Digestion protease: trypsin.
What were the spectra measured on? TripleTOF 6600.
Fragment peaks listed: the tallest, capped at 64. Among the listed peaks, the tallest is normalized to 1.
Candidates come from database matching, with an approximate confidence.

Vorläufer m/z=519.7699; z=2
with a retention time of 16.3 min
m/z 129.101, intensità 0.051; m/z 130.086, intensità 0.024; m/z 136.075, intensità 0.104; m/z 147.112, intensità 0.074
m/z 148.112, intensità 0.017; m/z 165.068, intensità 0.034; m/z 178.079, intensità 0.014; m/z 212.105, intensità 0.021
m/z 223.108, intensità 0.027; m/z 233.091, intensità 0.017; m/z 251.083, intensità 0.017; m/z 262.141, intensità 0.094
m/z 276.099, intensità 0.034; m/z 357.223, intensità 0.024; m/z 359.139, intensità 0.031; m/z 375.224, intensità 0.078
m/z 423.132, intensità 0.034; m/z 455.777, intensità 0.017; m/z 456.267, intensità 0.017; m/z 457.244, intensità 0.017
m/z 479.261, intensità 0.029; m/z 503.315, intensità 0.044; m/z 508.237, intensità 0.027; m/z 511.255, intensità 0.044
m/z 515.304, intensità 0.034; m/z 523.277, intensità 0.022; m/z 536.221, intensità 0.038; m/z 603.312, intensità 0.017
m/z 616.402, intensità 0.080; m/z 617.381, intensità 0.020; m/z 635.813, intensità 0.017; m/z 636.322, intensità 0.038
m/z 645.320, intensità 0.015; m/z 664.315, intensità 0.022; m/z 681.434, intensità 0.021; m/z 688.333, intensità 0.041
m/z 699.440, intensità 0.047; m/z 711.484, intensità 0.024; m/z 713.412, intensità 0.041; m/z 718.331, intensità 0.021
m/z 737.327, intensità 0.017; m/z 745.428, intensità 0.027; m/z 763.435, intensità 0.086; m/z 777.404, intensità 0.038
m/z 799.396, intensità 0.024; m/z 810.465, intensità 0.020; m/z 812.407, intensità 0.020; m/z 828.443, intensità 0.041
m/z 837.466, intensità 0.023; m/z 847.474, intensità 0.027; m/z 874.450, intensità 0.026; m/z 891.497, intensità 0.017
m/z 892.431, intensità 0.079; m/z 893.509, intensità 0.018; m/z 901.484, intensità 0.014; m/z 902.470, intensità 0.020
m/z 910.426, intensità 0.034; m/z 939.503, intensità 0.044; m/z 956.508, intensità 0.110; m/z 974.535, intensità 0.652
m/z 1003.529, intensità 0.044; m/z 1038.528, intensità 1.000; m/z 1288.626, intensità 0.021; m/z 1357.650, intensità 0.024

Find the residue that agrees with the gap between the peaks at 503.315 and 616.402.
It works out to 113.087, which fits leucine or isoleucine (L/I) (residue mass 113.084).

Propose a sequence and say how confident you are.
M(+15.99)QM(+15.99)LKLDK
Match probability: 99%

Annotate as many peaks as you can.
y1 147.112, y2 262.141, y3 375.224, y4 503.315, y5 616.402, y6 763.435, y7 891.497, b2 276.099, b3 423.132, b4 536.221, b5 664.315, b6 777.404, b7 892.431, y1-H2O 129.101, y1-NH3 130.086, y6-CH4SO 699.440, y6-H2O 745.428, b2-CH4SO 212.105, b3-CH4SO 359.139, a5 636.322, prec-NH3++ 511.255, prec 1038.528

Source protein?
Tropomyosin beta chain (TPM2, P07951, Homo sapiens), residues 8 to 15; the same sequence is also encoded elsewhere (other genes: 3).

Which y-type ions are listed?
y1, y2, y3, y4, y5, y6 and y7.

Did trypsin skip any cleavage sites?
Yes; the enzyme missed 1, after K5.

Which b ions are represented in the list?
b2, b3, b4, b5, b6 and b7.